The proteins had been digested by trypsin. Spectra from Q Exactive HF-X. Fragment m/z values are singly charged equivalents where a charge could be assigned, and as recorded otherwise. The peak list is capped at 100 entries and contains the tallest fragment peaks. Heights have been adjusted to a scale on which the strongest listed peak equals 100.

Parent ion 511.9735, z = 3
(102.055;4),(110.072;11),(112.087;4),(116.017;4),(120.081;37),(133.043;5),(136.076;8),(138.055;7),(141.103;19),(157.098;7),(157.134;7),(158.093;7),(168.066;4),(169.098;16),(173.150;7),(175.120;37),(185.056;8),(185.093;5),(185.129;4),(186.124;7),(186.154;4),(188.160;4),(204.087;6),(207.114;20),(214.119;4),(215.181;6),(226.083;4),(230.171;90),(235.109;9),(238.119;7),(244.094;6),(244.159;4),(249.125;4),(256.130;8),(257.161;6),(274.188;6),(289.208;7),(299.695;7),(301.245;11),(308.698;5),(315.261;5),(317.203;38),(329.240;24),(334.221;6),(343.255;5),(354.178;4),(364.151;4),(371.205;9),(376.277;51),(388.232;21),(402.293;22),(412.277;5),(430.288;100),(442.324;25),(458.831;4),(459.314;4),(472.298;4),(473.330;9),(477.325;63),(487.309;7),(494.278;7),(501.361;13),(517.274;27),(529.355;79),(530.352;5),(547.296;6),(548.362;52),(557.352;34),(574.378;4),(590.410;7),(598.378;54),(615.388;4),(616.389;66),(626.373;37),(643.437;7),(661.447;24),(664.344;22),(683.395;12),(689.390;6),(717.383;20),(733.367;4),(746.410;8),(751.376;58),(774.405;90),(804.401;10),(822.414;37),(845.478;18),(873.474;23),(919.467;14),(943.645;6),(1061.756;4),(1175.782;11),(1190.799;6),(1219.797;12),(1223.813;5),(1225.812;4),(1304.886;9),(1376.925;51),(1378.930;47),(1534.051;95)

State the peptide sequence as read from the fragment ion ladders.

Precursor (3+) at m/z 511.9735: neutral mass 1532.899 Da.

The y series is read from the C-terminus and starts from water plus a proton (19.018):
y1 376.277: +357.259 = K(+229.16)
y2 477.325: +101.048 = T
y3 548.362: +71.037 = A
y4 661.447: +113.085 = L/I
The last y ion falls 872.46 short of MH+, which corresponds to an open gap

Starting from a proton (1.007), the b series reads from the N-terminus:
b1 329.240: +328.233 = V with the terminal +229.16
b2 442.324: +113.084 = L/I
b3 557.352: +115.028 = D
b4 717.383: +160.031 = C(+57.02)
b5 774.405: +57.022 = G
b6 873.474: +99.069 = V

The matching peptide is (+229.16)-VIDC(+57.02)GVLATK(+229.16); 1532.900 Da is its calculated mass. The ladders do not distinguish L from I.

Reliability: 99%
Identified fragments:
  133.043 imm. C(cam)
  230.171 tag ion
  301.245 a1
  329.240 b1
  376.277 y1
  442.324 b2
  459.314 y2-H2O
  477.325 y2
  529.355 a3
  530.352 y3-H2O
  548.362 y3
  557.352 b3
  643.437 y4-H2O
  661.447 y4
  689.390 a4
  717.383 b4
  746.410 a5
  774.405 b5
  845.478 a6
  873.474 b6